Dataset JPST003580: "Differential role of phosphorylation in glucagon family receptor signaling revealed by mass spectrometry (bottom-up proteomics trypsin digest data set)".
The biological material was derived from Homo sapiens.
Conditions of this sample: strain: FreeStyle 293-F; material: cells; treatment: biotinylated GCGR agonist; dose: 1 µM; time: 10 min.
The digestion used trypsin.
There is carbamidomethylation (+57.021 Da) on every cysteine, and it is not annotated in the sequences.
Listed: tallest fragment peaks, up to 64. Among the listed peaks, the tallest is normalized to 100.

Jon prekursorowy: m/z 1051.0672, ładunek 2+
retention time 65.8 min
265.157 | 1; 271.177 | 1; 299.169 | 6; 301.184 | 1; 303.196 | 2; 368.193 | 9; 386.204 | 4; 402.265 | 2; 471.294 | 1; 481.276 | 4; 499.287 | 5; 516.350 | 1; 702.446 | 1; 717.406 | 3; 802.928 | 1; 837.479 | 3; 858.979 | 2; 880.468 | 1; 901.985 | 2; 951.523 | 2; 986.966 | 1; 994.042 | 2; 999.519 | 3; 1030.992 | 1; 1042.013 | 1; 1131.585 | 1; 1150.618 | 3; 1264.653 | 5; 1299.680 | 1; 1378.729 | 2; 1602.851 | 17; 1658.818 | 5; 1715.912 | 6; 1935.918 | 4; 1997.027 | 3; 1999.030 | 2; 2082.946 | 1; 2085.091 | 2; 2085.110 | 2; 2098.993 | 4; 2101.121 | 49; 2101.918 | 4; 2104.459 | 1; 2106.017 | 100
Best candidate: NAISLPQLNQAAYDSLVVGK 0.99
Mods: none | Molecular formula: C93H153N25O30 | Monoisotopic mass: 2100.1215 Da | Precursor mass error: -0.8 ppm | Intensity explained: 46% | Cleavages seen: 10 of 19 | From protein: Cdc42 effector protein 1 (CDC42EP1, Q00587) | Protein positions: 118-137 | Order taken from the database: A2-I3, P6-L8, Q10-A11, D14-L16, V17-K20
Peak identities: 2101.121 (parent), 1602.851 (y15), 368.193 (b4-H2O), 299.169 (b3), 1715.912 (y16), 1264.653 (y12), 499.287 (b5), 481.276 (b5-H2O), 386.204 (b4), 837.479 (b8), 717.406 (y7), 1150.618 (b11), 951.523 (b9), 402.265 (y4), 901.985 (y17^2), 994.042 (y19^2), 271.177 (a3), 471.294 (a5), 880.468 (y8)